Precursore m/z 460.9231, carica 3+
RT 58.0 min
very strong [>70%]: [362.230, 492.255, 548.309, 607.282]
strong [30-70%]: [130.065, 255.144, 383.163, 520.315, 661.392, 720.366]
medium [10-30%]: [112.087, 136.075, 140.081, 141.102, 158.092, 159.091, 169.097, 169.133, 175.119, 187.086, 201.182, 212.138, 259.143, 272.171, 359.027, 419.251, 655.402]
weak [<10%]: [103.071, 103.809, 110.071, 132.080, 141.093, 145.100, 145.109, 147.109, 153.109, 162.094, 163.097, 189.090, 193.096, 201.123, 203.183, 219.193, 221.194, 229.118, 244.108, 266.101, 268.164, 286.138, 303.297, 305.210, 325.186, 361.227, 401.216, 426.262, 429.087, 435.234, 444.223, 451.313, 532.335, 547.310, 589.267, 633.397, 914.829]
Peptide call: (+304.21)-GWLLDGYPR [99%]
Modified residues: an iTRAQ 8-plex tag on the N-terminus
Chemical formula: C58[13C]7H97N16[15N]O16
Theoretical neutral mass: 1379.7504 Da
Error: -2.1 ppm
Share of listed intensity explained: 62%
Bond coverage: 8 of 8
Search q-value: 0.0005
Observed mass: 1379.747 Da
Order not fixed by the main ion series: none
Fragment annotation:
112.087: immonium R-NH3
136.075: immonium Y
158.092: y1-NH3
159.091: immonium W
175.119: y1
201.123: int LD-CO
229.118: int LD
255.144: y2-NH3
272.171: y2
286.138: int LDG
305.210: whole tag
362.230: b1
435.234: y3
492.255: y4
520.315: a2
548.309: b2
589.267: y5-H2O
607.282: y5
633.397: a3
661.392: b3
720.366: y6

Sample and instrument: Biological source: Triticum aestivum. The sample: strain: near-isogenic line pair qDSI.4B.1-8; material: flag leaf; time: 7 days after anthesis; fraction: 8. The digestion used trypsin. The mass spectrometer was Q Exactive HF.